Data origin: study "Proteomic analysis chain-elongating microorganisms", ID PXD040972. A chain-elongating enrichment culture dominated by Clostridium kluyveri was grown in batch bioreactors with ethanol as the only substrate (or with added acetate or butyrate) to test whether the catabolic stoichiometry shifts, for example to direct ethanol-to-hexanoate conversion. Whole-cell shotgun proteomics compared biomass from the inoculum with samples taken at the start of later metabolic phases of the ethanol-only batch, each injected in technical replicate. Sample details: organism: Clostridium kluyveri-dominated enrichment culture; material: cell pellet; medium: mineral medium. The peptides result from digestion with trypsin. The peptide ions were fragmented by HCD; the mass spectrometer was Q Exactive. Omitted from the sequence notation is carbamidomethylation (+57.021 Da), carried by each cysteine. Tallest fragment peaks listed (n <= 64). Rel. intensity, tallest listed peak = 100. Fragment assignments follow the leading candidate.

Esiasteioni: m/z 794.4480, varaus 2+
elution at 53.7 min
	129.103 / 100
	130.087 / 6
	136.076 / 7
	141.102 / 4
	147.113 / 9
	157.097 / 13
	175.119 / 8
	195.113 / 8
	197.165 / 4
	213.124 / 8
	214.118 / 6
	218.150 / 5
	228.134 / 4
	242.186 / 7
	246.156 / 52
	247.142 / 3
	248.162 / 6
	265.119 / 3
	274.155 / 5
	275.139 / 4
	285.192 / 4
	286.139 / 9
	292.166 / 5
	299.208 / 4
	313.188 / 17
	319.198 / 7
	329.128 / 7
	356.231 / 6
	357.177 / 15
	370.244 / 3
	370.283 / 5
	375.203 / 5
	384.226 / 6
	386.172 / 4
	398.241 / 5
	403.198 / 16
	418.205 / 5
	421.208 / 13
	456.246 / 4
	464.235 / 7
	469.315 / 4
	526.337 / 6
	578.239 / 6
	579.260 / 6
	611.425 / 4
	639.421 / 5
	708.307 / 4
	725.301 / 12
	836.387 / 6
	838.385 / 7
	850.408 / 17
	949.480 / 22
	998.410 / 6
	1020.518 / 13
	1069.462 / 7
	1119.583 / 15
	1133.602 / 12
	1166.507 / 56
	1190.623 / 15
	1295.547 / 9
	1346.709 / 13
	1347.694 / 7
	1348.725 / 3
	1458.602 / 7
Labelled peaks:
147.11,y1 +K
218.15,y2 +A
319.20,y3 +T
850.41,y8
949.48,y9 +V
1119.58,y11 +GI
1190.62,y12 +A
1346.71,y14 +GV
242.19,b2 +IK
299.21,b3 +G
469.32,b5 +VA
526.34,b6 +G
639.42,b7 +I
129.10,y1-18
130.09,y1-17
611.43,a7
228.13,internal GVA
285.19,internal KGV
356.23,internal KGVA
Interpretation: IKGVAGIVGCSNLTAK - 99%
Modifications: only the fixed ones | Molecular formula: C68H122N20O21S | Intensity explained: 38% | Bond coverage: 10 of 15 | Stretches of unproven order: I1-K2, G9-L13
Further peaks fit a co-eluting peptide: KYEPACIFCGDAR (2+), giving y1 175.12, y2 246.16, b2 292.17, y4 418.21, b3 421.21, y5 578.24, y6 725.30, y7 838.39, y9 1069.46, y10 1166.51, y11 1295.55